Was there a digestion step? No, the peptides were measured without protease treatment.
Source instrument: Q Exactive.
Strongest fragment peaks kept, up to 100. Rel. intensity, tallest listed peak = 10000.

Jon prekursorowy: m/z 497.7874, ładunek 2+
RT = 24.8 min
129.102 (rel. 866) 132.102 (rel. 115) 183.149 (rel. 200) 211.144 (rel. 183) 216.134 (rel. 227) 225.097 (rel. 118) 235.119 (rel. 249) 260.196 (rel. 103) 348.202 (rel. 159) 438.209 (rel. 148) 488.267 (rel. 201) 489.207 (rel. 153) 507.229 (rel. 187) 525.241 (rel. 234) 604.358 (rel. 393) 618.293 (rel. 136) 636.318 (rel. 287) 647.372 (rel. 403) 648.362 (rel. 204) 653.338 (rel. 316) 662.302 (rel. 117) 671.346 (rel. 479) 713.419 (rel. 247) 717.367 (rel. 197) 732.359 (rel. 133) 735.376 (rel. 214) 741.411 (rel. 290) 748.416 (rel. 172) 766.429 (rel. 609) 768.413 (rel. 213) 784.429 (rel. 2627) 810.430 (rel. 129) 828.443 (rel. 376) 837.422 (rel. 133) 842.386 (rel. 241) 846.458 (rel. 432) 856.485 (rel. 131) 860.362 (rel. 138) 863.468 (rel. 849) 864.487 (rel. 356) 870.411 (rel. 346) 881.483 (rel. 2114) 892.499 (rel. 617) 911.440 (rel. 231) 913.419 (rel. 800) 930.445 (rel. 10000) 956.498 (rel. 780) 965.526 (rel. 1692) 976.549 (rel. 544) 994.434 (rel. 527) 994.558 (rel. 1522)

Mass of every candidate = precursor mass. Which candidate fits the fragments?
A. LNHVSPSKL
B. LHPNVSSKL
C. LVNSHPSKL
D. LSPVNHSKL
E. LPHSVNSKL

E, namely LPHSVNSKL. b and y ions matched to peaks: 5 for A, 7 for B, 5 for C, 5 for D and 9 for E.

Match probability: 0.99
Fragment annotation: 784.429 = y7, 881.483 = y8, 863.468 = b8, 647.372 = y6, 735.376 = b7, 183.149 = a2, 717.367 = b7-18, 211.144 = b2, 348.202 = b3, 438.209 = internal-HSVN, 132.102 = y1, 260.196 = y2